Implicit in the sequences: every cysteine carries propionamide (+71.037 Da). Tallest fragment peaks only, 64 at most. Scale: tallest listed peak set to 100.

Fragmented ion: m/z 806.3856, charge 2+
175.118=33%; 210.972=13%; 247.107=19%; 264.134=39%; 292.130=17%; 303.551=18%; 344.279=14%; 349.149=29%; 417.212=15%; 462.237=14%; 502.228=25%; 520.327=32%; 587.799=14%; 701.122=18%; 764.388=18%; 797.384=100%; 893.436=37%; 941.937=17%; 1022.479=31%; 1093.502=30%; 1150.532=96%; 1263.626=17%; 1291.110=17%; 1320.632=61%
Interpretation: QYGLGAEEEDVFVR
P(correct): 99%
Runners-up: none in contention
Mods: none; Elemental formula: C71H106N18O25; Bond coverage: 9 of 13; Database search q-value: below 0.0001; Organism: Bos taurus; Observed mass: 1610.757 Da
Fragment ions:
175.118=33% (y1); 210.972=13% (unknown); 247.107=19% (unknown); 264.134=39% (a2); 292.130=17% (b2); 303.551=18% (unknown); 344.279=14% (unknown); 349.149=29% (b3); 417.212=15% (unknown); 462.237=14% (b4); 502.228=25% (b5-NH3); 520.327=32% (y4); 587.799=14% (unknown); 701.122=18% (unknown); 764.388=18% (y6); 797.384=100% (prec-H2O^2); 893.436=37% (y7); 941.937=17% (unknown); 1022.479=31% (y8); 1093.502=30% (y9); 1150.532=96% (y10); 1263.626=17% (y11); 1291.110=17% (unknown); 1320.632=61% (y12)

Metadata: The sample was sourced from Bos taurus. Recorded for this sample: strain: German Holstein; material: kidney cortex and medulla; medium: total mixed ration, 15% crude protein. Protease: trypsin. Analysis was carried out on Q Exactive HF.